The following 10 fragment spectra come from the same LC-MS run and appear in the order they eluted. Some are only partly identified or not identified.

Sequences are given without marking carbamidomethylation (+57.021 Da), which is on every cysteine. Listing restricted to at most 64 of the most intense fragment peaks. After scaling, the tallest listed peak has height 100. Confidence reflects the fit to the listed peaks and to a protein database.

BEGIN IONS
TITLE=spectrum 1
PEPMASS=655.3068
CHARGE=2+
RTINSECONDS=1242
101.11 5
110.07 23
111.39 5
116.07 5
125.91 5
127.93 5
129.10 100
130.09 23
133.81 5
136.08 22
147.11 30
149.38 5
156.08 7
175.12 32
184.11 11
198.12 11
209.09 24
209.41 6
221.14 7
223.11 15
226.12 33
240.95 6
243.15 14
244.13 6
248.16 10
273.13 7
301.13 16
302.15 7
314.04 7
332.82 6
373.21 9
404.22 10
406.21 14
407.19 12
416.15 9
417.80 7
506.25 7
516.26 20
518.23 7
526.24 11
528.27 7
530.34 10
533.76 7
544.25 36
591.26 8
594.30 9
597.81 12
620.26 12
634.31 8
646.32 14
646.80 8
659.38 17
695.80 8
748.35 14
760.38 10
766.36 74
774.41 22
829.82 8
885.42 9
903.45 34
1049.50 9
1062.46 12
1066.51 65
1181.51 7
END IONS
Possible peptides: no confident match

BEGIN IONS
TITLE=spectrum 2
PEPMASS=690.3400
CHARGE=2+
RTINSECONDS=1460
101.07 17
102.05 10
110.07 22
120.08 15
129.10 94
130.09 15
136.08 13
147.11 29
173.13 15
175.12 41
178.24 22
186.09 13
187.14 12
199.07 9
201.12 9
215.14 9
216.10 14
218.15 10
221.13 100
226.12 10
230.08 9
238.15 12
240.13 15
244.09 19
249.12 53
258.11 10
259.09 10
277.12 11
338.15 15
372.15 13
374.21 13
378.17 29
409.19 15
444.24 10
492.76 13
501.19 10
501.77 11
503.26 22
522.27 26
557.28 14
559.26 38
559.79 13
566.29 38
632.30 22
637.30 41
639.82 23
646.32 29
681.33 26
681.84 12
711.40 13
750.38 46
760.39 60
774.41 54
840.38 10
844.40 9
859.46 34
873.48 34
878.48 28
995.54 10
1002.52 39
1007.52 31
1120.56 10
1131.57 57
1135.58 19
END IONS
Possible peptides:
* TFEEVKE[+14.0157]EQAR (45%)
* TFEE[+14.0157]VKEEQAR (40%)
Peak assignments (top candidate): 175.12 -> y1; 374.21 -> y3; 503.26 -> y4; 646.32 -> y5; 774.41 -> y6; 873.48 -> y7; 1002.52 -> y8; 501.77 -> y8^2; 1131.57 -> y9; 566.29 -> y9^2; 639.82 -> y10^2; 249.12 -> b2; 378.17 -> b3; 492.76 -> y8-H2O^2; 557.28 -> y9-H2O^2; 559.26 -> b9-NH3^2; 221.13 -> a2; 258.11 -> internal EQ; 259.09 -> internal EE; 277.12 -> internal FE; 101.07 -> immonium Q; 102.05 -> immonium E; 120.08 -> immonium F

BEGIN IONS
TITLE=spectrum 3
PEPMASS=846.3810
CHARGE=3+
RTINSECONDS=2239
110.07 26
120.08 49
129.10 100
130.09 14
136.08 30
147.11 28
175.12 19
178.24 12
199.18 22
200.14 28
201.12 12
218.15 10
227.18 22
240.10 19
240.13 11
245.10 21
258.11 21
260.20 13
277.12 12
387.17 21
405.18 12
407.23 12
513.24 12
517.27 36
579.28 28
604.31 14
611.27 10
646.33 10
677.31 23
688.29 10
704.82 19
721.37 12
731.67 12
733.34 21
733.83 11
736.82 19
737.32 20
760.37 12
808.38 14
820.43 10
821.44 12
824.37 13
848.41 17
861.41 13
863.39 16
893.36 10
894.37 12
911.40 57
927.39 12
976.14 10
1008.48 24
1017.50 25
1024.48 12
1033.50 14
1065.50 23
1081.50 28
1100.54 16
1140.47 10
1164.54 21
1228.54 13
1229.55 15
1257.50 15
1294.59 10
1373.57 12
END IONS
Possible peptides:
* AKEQFEQFGPMM[+31.9898]GLSNMGDM[+15.9949]IK (55%)
* AKEQFEQFGPM[+31.9898]MGLSNMGDM[+15.9949]IK (35%)
Peak assignments (top candidate): 147.11 -> y1; 260.20 -> y2; 407.23 -> y3; 579.28 -> y5; 824.37 -> y7; 911.40 -> y8; 1024.48 -> y9; 1081.50 -> y10; 688.29 -> y12^2; 736.82 -> y13^2; 200.14 -> b2; 604.31 -> b5; 861.41 -> b7; 1008.48 -> b8; 1065.50 -> b9; 129.10 -> y1-H2O; 130.09 -> y1-NH3; 646.33 -> y6-CH4SO; 760.37 -> y7-CH4SO; 894.37 -> y8-NH3; 1017.50 -> y10-CH4SO; 704.82 -> y13-CH4SO^2; 387.17 -> internal EQF-H2O; 405.18 -> internal EQF; 120.08 -> immonium F; 737.32 -> y13^2 13C

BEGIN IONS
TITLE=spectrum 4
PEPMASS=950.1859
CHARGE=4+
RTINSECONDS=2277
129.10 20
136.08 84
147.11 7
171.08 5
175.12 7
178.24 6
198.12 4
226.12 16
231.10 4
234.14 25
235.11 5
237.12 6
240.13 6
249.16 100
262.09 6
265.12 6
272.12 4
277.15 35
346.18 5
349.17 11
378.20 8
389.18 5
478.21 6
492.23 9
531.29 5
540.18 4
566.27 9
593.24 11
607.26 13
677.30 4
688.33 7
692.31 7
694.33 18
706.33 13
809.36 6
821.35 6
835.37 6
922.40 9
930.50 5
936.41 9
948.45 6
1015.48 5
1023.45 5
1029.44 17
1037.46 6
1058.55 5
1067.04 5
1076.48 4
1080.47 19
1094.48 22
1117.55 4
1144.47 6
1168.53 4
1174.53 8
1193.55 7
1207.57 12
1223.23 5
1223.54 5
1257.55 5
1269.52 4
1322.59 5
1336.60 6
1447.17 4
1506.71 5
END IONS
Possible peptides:
* IYTSTCYDENGKDVEKPQYGLELGTTEVDE[+14.0157]DSK (25%)
* IYTSTCYDENGKDVEKPQYGLELGTTEVD[+14.0157]EDSK (5%)
Peak assignments (top candidate): 147.11 -> y1; 234.14 -> y2; 349.17 -> y3; 492.23 -> y4; 607.26 -> y5; 706.33 -> y6; 835.37 -> y7; 936.41 -> y8; 1037.46 -> y9; 1094.48 -> y10; 1207.57 -> y11; 1336.60 -> y12; 1506.71 -> y14; 1174.53 -> y31^3; 277.15 -> b2; 378.20 -> b3; 129.10 -> y1-H2O; 1076.48 -> y10-H2O; 249.16 -> a2; 198.12 -> internal PQ-CO; 226.12 -> internal PQ; 231.10 -> internal TE; 237.12 -> internal YT-CO; 262.09 -> internal TC; 265.12 -> internal YT; 389.18 -> internal PQY; 540.18 -> internal TCYD; 688.33 -> internal PQYGLE; 136.08 -> immonium Y

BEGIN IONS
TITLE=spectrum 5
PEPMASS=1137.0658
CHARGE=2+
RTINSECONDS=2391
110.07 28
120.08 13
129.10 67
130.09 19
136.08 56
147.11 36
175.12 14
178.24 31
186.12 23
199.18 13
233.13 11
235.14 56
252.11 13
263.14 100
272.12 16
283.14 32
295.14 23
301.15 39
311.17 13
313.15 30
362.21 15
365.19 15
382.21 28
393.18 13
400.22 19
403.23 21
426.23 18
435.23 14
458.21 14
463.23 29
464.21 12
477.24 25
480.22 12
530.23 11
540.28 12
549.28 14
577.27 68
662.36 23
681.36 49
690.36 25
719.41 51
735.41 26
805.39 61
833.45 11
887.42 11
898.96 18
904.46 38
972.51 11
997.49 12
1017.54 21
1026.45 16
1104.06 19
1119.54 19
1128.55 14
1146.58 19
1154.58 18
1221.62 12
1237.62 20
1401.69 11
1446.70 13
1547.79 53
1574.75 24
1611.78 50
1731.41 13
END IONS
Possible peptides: no reliable match

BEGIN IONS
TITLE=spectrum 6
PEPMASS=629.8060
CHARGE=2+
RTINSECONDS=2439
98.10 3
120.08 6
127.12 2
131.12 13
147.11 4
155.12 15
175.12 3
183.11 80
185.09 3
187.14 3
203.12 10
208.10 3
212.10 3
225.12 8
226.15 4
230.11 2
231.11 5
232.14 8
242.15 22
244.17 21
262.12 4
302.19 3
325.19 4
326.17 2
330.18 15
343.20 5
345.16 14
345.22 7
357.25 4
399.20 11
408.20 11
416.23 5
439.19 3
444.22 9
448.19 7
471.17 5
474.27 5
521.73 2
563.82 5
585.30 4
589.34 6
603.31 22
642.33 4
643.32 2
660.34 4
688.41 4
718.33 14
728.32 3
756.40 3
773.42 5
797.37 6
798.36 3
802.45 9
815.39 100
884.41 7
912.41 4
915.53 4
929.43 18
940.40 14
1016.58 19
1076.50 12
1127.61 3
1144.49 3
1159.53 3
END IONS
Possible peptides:
* [+26.0157]-VGFNPDEEIGR (85%)
Peak assignments: 175.12 -> y1; 232.14 -> y2; 345.22 -> y3; 474.27 -> y4; 603.31 -> y5; 718.33 -> y6; 815.39 -> y7; 408.20 -> y7^2; 929.43 -> y8; 1076.50 -> y9; 183.11 -> b2; 330.18 -> b3; 444.22 -> b4; 585.30 -> y5-H2O; 797.37 -> y7-H2O; 798.36 -> y7-NH3; 912.41 -> y8-NH3; 98.10 -> a1; 155.12 -> a2; 302.19 -> a3; 416.23 -> a4; 212.10 -> internal NP; 262.12 -> internal FN; 471.17 -> internal PDEE; 120.08 -> immonium F

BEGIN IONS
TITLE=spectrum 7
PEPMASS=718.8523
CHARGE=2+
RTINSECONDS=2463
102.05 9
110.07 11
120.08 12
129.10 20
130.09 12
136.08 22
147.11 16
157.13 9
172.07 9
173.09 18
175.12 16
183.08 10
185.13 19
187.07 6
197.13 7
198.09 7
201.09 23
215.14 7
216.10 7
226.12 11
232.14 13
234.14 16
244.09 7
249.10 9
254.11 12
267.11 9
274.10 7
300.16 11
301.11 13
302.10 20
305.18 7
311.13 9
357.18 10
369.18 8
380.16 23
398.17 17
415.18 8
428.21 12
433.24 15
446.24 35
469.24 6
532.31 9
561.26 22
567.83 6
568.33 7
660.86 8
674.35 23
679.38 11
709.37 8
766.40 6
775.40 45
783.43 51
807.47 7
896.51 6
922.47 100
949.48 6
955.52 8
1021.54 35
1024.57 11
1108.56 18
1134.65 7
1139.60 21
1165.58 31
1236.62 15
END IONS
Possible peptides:
* EAAGSVFTLDAE[+14.0157]GR (85%)
Peak assignments: 175.12 -> y1; 232.14 -> y2; 446.24 -> y4; 561.26 -> y5; 674.35 -> y6; 775.40 -> y7; 922.47 -> y8; 1021.54 -> y9; 1108.56 -> y10; 1165.58 -> y11; 1236.62 -> y12; 201.09 -> b2; 183.08 -> b2-H2O; 254.11 -> b3-H2O; 311.13 -> b4-H2O; 398.17 -> b5-H2O; 102.05 -> a1; 173.09 -> a2; 187.07 -> internal DA; 197.13 -> internal TL-H2O; 198.09 -> internal AGS-H2O; 215.14 -> internal TL; 216.10 -> internal AGS; 300.16 -> internal LDA; 120.08 -> immonium F

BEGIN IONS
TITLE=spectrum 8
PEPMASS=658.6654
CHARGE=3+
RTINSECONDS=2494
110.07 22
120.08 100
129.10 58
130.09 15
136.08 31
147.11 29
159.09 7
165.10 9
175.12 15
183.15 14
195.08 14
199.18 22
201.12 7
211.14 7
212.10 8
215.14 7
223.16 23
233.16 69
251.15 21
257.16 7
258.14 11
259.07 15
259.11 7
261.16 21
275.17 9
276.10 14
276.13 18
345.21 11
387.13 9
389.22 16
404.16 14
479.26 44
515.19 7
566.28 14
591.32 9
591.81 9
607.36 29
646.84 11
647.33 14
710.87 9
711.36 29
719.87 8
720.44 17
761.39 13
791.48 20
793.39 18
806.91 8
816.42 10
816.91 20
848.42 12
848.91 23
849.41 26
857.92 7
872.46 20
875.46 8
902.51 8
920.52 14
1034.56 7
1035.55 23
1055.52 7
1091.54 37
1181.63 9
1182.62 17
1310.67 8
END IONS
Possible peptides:
* LFQM[+15.9949]QQFDQ[+0.9840]ALKGFQK (98%)
Peak assignments: 147.11 -> y1; 275.17 -> y2; 479.26 -> y4; 607.36 -> y5; 720.44 -> y6; 791.48 -> y7; 920.52 -> y8; 1035.55 -> y9; 1182.62 -> y10; 591.81 -> y10^2; 1310.67 -> y11; 719.87 -> y12^2; 793.39 -> y13^2; 261.16 -> b2; 389.22 -> b3; 129.10 -> y1-H2O; 130.09 -> y1-NH3; 257.16 -> y2-H2O; 258.14 -> y2-NH3; 646.84 -> y11-H2O^2; 647.33 -> y11-NH3^2; 710.87 -> y12-H2O^2; 711.36 -> y12-NH3^2; 761.39 -> y13-CH4SO^2; 848.42 -> y14-H2O^2; 848.91 -> y14-NH3^2; 233.16 -> a2; 276.10 -> internal QM[+15.9949]; 276.13 -> internal FQ; 404.16 -> internal QM[+15.9949]Q; 120.08 -> immonium F; 849.41 -> y14-NH3^2 13C

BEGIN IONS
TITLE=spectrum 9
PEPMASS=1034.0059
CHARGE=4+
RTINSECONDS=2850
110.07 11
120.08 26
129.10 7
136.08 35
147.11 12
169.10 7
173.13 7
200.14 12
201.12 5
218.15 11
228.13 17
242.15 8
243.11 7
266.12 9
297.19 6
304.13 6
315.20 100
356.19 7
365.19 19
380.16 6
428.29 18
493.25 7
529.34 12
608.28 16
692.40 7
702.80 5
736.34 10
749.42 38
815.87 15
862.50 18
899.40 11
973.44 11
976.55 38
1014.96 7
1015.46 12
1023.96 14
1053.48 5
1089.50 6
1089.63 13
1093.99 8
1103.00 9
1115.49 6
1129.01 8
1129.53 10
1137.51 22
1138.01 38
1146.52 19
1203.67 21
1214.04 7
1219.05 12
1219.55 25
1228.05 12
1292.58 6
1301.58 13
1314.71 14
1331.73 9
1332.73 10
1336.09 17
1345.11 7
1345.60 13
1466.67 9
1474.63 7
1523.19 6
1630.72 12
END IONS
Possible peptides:
* VQHQDQYTNASSDRW[+15.9949]LTSASYFSLQNINLGYTLPAK (70%)
Peak assignments: 147.11 -> y1; 218.15 -> y2; 315.20 -> y3; 428.29 -> y4; 529.34 -> y5; 692.40 -> y6; 749.42 -> y7; 862.50 -> y8; 976.55 -> y9; 1089.63 -> y10; 1203.67 -> y11; 1331.73 -> y12; 228.13 -> b2; 365.19 -> b3; 493.25 -> b4; 608.28 -> b5; 736.34 -> b6; 899.40 -> b7; 1474.63 -> b13; 1630.72 -> b14; 815.87 -> b14^2; 973.44 -> b16^2; 1103.00 -> b19^2; 1146.52 -> b20^2; 1228.05 -> b21^2; 1301.58 -> b22^2; 1345.11 -> b23^2; 1015.46 -> b26^3; 129.10 -> y1-H2O; 201.12 -> y2-NH3; 297.19 -> y3-H2O; 1314.71 -> y12-NH3; 1014.96 -> b17-H2O^2; 1093.99 -> b19-H2O^2; 1137.51 -> b20-H2O^2; 1138.01 -> b20-NH3^2; 1219.05 -> b21-H2O^2; 1219.55 -> b21-NH3^2; 1292.58 -> b22-H2O^2; 1336.09 -> b23-H2O^2; 200.14 -> a2; 169.10 -> internal PA; 242.15 -> internal LQ; 243.11 -> internal QN; 266.12 -> internal QH; 356.19 -> internal LQN; 110.07 -> immonium H; 120.08 -> immonium F; 136.08 -> immonium Y; 1332.73 -> y12 13C; 1345.60 -> b23^2 13C

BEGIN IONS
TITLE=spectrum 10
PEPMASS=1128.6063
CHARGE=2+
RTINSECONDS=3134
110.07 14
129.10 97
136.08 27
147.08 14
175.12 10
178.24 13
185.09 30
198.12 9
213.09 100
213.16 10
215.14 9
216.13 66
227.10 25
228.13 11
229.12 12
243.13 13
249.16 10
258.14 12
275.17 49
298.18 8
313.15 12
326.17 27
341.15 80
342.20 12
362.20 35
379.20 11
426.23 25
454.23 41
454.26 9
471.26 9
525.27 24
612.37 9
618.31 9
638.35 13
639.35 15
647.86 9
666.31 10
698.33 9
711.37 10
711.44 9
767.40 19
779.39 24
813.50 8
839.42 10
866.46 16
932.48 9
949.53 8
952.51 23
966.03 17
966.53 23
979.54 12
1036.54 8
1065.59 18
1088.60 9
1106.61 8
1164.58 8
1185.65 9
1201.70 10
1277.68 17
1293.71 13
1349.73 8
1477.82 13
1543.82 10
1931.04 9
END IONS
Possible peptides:
* [+26.0157]-ADIPENIKEQLIVELYSKQ (85%)
Peak assignments: 147.08 -> y1; 275.17 -> y2; 362.20 -> y3; 525.27 -> y4; 638.35 -> y5; 767.40 -> y6; 866.46 -> y7; 979.54 -> y8; 1349.73 -> y11; 1477.82 -> y12; 1931.04 -> y16; 966.03 -> y16^2; 213.09 -> b2; 326.17 -> b3; 666.31 -> b6; 779.39 -> b7; 1164.58 -> b10; 1277.68 -> b11; 639.35 -> b11^2; 258.14 -> y2-NH3; 185.09 -> a2; 298.18 -> a3; 198.12 -> internal SK-H2O; 213.16 -> internal IV; 215.14 -> internal EL-CO; 216.13 -> internal SK; 227.10 -> internal PE; 228.13 -> internal NI; 229.12 -> internal DI; 243.13 -> internal EL; 341.15 -> internal PEN; 342.20 -> internal IVE; 379.20 -> internal YSK; 454.23 -> internal IPEN; 711.37 -> internal PENIKE; 136.08 -> immonium Y; 966.53 -> y16^2 13C

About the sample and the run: The sample was obtained from Prevotella intermedia ATCC 25611 = DSM 20706. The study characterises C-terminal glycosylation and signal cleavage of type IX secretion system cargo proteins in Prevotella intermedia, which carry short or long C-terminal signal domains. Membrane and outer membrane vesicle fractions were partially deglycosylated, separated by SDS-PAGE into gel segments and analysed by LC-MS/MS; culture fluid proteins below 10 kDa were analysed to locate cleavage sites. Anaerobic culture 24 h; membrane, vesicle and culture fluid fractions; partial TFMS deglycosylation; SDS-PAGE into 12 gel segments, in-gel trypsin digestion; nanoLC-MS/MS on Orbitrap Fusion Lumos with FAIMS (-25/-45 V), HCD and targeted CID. Sample conditions: strain: ATCC 25611; medium: brain-heart infusion and tryptic soy broth with hemin, vitamin K and cysteine; time: 24 h growth. enzyme=trypsin. Instrument for these spectra: Orbitrap Fusion Lumos.